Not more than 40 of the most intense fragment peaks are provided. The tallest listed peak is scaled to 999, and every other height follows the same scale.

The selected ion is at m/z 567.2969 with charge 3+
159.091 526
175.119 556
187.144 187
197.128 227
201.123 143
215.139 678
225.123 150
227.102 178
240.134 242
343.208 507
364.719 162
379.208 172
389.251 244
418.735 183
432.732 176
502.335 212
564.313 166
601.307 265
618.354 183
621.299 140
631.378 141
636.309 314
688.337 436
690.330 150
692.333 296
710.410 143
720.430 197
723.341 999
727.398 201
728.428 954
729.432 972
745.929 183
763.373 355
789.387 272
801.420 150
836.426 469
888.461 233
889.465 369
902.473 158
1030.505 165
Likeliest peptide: KEELGLGHLSGAEFGR
Estimated probability: 90%
Modified residues: none
Molecular formula: C74H118N22O24
Bonds covered: 7 of 15
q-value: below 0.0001
Protein match: Taurine--pyruvate aminotransferase (tpa, Q5LVM7)
Position in protein: 192-207
Neutral mass: 1698.869 Da
Order not shown by the fragments: K1-L6, G11-E13, F14-G15
Fragment matches: y7 = 723.341, y1 = 175.119, y8 = 836.426, y6 = 636.309, b2-H2O = 240.134, b7 = 727.398, b8++ = 432.732, y3 = 379.208, y10 = 1030.505
Apparently also in the isolation window: EIC[+57.0215]PEITLR (2+, m/z 565.80): y3 = 389.251, y4 = 502.335, y5 = 631.378, y6 = 728.428, y7 = 888.461

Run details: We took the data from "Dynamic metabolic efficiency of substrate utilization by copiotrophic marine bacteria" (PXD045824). The study's record names Alteromonas macleodii and Ruegeria pomeroyi DSS-3. Proteins were subjected to digestion with trypsin. Note that the instrument was Orbitrap Fusion.